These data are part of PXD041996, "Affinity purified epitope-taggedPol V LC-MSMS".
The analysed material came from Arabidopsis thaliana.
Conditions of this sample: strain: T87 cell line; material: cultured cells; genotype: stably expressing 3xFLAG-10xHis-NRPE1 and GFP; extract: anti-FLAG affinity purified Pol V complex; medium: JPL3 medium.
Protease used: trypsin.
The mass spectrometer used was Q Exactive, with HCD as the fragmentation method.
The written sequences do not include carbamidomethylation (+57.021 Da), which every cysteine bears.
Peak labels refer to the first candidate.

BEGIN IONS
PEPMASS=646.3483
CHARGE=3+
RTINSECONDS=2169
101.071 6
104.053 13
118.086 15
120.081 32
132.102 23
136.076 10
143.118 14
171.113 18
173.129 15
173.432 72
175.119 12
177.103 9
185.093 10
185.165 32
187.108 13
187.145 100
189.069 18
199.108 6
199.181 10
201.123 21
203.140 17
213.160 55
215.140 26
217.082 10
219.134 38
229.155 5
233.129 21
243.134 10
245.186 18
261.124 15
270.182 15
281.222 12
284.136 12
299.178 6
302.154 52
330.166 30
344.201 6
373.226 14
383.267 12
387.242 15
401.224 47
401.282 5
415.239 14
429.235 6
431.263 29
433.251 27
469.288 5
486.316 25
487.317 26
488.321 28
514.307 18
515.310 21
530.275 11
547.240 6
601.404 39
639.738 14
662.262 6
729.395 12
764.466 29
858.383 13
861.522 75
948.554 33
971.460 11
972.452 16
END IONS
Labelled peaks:
mz,ion
175.119,y1+ +R
401.282,y3+ +LI
488.321,y4+ +S
601.404,y5+ +L
764.466,y6+ +Y
861.522,y7+ +P
431.263,y7++
948.554,y8+ +S
215.140,b2+ +TI
330.166,b3+ +D
429.235,b4+ +V
858.383,b9-H2O+
971.460,b10-H2O+
187.145,a2+
136.076,immonium Y
Suggested sequence: TIDVGSSTDISPYLSLIR
Match probability: 99%
Chemical formula: C85H141N21O30 | Cleavages seen: 10 of 17 | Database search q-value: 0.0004 | Observed mass: 1936.023 Da | Residues the ladder does not order: T1-I2, G5-I10